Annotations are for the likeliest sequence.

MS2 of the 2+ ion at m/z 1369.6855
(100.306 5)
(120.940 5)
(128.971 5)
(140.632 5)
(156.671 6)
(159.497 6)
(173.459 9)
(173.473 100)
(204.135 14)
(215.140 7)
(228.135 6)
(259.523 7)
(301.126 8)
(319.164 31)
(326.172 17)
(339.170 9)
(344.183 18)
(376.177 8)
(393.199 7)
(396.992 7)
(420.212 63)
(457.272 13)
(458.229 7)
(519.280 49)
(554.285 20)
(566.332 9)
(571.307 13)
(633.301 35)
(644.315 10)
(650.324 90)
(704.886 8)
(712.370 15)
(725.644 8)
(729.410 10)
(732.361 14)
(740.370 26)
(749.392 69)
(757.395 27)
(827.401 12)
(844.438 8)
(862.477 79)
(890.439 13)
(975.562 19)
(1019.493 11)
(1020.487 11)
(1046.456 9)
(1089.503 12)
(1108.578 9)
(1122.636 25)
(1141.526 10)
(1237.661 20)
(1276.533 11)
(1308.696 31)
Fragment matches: 204.135 y2 +GK, 319.164 y3 +N(deam), 420.212 y4 +T, 519.280 y5 +V, 650.324 y6 +M, 749.392 y7 +V, 862.477 y8 +I, 975.562 y9 +I, 1122.636 y10 +F, 1237.661 y11 +D, 1308.696 y12 +A, 215.140 b2 +LT, 344.183 b3 +E, 457.272 b4 +L, 571.307 b5 +N, 757.395 b6 +W, 633.301 y6-17, 732.361 y7-17, 326.172 b3-18, 554.285 b5-17, 740.370 b6-17, 827.401 b7-17, 1141.526 b10-18, 228.135 LN internal, 458.229 TELN internal
Interpretation: LTELNWSDEAASLADFIIVMVTN(deam)GK (confident)
Mods: deamidation on N23
Backbone bonds with an ion: 16 of 24
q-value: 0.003
Stretches of unproven order: L1-T2, S7-L13, G24-K25

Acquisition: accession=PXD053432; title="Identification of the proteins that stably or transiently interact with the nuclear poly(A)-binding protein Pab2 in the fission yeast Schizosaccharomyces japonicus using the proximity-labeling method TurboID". Source organism: Schizosaccharomyces japonicus. Experimental condition: material: vegetative cells; genotype: Pab2-TurboID fusion; treatment: bait: Pab2-TurboID proximity labeling; extract: streptavidin enrichment of biotinylated proteins. Digestion of the proteins employed trypsin. Instrument and fragmentation method: Orbitrap Fusion, HCD.